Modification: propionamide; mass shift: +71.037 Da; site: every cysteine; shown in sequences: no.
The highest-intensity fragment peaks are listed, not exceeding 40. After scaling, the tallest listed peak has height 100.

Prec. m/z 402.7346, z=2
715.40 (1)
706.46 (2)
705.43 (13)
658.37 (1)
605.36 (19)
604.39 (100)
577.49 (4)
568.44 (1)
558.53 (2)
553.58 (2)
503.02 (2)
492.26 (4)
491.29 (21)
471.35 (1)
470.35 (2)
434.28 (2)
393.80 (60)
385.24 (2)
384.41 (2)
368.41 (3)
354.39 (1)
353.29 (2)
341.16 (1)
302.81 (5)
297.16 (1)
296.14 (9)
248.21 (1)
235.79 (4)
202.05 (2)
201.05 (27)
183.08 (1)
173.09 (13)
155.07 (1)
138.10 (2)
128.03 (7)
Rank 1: VTIGWTK
Estimated probability: 99%
Modified residues: none; Calculated monoisotopic mass: 803.4541 Da; Intensity explained: 86%; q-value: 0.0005; Precursor neutral mass: 803.455 Da; Order taken from the database: none
Peak identities:
715.40 (1) [unassigned]
706.46 (2) [y6 isotope]
705.43 (13) [y6]
658.37 (1) [b6]
605.36 (19) [y5 isotope]
604.39 (100) [y5]
577.49 (4) [unassigned]
568.44 (1) [unassigned]
558.53 (2) [unassigned]
553.58 (2) [unassigned]
503.02 (2) [unassigned]
492.26 (4) [y4 isotope]
491.29 (21) [y4]
471.35 (1) [unassigned]
470.35 (2) [unassigned]
434.28 (2) [y3]
393.80 (60) [parent-H2O++]
385.24 (2) [unassigned]
384.41 (2) [unassigned]
368.41 (3) [unassigned]
354.39 (1) [unassigned]
353.29 (2) [unassigned]
341.16 (1) [unassigned]
302.81 (5) [y5++]
297.16 (1) [unassigned]
296.14 (9) [b3-H2O]
248.21 (1) [y2]
235.79 (4) [unassigned]
202.05 (2) [unassigned]
201.05 (27) [b2]
183.08 (1) [unassigned]
173.09 (13) [a2]
155.07 (1) [unassigned]
138.10 (2) [unassigned]
128.03 (7) [unassigned]

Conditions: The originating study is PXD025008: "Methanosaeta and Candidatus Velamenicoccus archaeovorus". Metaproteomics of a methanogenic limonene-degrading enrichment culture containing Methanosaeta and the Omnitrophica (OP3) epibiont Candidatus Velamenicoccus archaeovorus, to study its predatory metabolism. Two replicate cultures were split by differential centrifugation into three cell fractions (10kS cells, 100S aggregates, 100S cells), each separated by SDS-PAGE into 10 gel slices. The sample: run type: fraction series; organism: Methanosaeta and Candidatus Velamenicoccus archaeovorus (enrichment culture); material: cells; medium: methanogenic medium with limonene as carbon source; extract: 10 000 S pellet (10kS cells); fraction: gel slice 02. The peptides come from proteins digested with trypsin. MS instrument: LTQ Orbitrap Velos | fragmentation: CID. Low-resolution MS/MS; allow 0.5 m/z on fragment masses.